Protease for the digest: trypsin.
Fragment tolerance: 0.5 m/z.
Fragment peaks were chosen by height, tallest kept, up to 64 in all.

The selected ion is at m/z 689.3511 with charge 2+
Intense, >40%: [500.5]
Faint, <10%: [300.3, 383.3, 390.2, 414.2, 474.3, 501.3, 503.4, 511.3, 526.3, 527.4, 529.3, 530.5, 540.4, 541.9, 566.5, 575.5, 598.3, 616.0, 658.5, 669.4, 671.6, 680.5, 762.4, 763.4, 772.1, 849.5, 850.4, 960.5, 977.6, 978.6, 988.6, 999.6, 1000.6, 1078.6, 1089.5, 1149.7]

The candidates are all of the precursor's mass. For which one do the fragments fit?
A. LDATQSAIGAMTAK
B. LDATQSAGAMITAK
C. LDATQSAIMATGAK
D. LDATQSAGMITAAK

(D)

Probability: 0.99
Fragment assignments:
390.2	y4
503.4	y5
762.4	y8
849.5	y9
977.6	y10
1078.6	y11
529.3	b5
566.5	y12-H2O++
680.5	parent-H2O++
763.4	y8 13C
850.4	y9 13C
978.6	y10 13C